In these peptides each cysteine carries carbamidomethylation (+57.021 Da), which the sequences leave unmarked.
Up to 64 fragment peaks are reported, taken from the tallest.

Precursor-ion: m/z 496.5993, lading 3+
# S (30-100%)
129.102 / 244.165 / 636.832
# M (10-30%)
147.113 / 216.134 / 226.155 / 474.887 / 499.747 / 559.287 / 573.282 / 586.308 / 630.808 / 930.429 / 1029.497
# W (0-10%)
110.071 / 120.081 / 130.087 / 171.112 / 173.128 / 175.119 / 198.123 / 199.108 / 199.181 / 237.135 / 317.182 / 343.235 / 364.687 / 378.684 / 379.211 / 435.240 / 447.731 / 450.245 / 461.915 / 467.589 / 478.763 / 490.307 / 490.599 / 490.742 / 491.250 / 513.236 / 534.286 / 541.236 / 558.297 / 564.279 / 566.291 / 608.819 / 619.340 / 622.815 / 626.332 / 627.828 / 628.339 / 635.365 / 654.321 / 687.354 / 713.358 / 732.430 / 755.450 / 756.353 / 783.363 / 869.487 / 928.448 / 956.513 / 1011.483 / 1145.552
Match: SKTSQSHLEFVPK, confident, 99%
Modifications: none | Calculated monoisotopic mass: 1486.7780 Da | Precursor mass error: -1.3 ppm | Matched intensity: 69% | Measured neutral mass: 1486.776 Da
Peak labels: Imm-H = 110.071 | Imm-F = 120.081 | y1-18 = 129.102 | y1-17 = 130.087 | y1 = 147.113 | b2-18 = 198.123 | b2-17 = 199.108 | b2 = 216.134 | y2-18 = 226.155 | y2 = 244.165 | b3 = 317.182 | y3 = 343.235 | b7^2 = 378.684 | y7^2 = 435.240 | y12^3 = 467.589 | y8^2 = 478.763 | y4 = 490.307 | prec-18^3 = 490.599 | b9-18^2 = 490.742 | b9^2 = 499.747 | y9-17^2 = 534.286 | b10-18^2 = 564.279 | b10^2 = 573.282 | y10^2 = 586.308 | y5 = 619.340 | b11^2 = 622.815 | y11-18^2 = 627.828 | y11^2 = 636.832 | y6 = 732.430 | b7 = 756.353 | y7 = 869.487 | y8 = 956.513 | b10 = 1145.552

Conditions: Fragmentation was carried out by HCD. These are synthetic peptides, not a digest.